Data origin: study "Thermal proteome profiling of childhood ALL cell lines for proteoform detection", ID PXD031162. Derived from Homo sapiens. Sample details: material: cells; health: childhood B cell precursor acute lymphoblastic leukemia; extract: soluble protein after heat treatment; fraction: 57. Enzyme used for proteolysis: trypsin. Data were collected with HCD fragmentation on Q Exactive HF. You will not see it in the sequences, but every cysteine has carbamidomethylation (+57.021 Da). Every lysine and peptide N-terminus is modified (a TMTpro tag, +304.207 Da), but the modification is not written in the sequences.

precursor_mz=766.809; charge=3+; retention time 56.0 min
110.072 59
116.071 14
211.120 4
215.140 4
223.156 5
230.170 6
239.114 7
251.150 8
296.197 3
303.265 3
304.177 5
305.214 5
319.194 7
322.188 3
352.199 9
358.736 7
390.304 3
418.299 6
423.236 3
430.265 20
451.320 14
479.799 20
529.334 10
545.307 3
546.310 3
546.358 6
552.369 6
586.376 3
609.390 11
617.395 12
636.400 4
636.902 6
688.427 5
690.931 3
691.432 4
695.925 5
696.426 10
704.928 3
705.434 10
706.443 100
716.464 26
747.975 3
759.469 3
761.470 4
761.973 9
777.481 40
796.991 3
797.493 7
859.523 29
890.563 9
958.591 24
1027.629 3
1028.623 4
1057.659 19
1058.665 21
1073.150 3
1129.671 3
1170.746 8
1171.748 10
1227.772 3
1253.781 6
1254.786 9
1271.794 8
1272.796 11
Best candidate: LQAVE[Methyl]VVITHLAPGTK (confidence 90%)
Mods: methylation on E5; Molecular formula: C93[13C]14H182N22[15N]4O28; Bond coverage: 15 of 15; From protein: Calcium-regulated heat-stable protein 1 (CARHSP1, Q9Y2V2); Residues: 121-136; Species: Homo sapiens; Precursor neutral mass: 2297.405 Da
Labelled peaks: 110.072 (H immonium); 211.120 (int. TH-28); 215.140 (int. IT); 223.156 (int. HL-28); 239.114 (int. TH); 251.150 (int. HL); 296.197 (y3-18^2); 305.214 (tag ion); 322.188 (int. HLA); 352.199 (int. ITH); 390.304 (a1); 418.299 (b1); 423.236 (int. THLA); 451.320 (y1); 529.334 (b2-17); 546.358 (b2); 552.369 (y2); 609.390 (y3); 617.395 (b3); 688.427 (y4-18); 695.925 (b10-18^2); 704.928 (b10^2); 706.443 (y4); 716.464 (b4); 759.469 (y5-18); 761.470 (b11^2); 777.481 (y5); 796.991 (b12^2); 859.523 (b5); 890.563 (y6); 958.591 (b6); 1027.629 (y7); 1057.659 (b7); 1058.665 (b7 isotope); 1170.746 (b8); 1171.748 (b8 isotope); 1253.781 (b9-18); 1271.794 (b9); 1272.796 (b9 isotope)